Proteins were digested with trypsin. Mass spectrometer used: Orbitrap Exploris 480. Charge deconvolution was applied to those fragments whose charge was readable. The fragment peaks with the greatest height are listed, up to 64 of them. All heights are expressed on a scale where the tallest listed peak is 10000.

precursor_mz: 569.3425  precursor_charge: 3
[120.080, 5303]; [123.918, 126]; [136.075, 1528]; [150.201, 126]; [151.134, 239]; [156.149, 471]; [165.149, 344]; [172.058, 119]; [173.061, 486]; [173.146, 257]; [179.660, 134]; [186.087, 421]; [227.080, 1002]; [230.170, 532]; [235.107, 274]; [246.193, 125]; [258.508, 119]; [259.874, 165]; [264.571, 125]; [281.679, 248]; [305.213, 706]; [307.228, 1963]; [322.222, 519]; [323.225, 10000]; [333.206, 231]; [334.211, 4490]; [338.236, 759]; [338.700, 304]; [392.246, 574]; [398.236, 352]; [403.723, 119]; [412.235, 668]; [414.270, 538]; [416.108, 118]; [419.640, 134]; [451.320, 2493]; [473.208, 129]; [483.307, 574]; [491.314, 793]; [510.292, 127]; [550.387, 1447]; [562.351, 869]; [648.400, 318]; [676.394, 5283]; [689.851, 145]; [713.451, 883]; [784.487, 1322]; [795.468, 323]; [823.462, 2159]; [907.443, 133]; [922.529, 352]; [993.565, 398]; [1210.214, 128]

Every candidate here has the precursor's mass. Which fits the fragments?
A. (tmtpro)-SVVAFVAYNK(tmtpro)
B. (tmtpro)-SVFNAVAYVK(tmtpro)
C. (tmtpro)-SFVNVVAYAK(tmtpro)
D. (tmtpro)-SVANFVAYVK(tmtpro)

D; (tmtpro)-SVANFVAYVK(tmtpro). Matched ions (b and y): 3 for A, 9 for B, 2 for C and 11 for D.

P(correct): 0.99
What each peak is: y1 451.320; y2 550.387; y3 713.451; y4 784.487; b1 392.246; b2 491.314; b3 562.351; b4 676.394; b5 823.462; b6 922.529; b7 993.565; a4 648.400; a5 795.468; int(AN) 186.087; int(AY) 235.107; F immonium 120.080; Y immonium 136.075; whole tag 305.213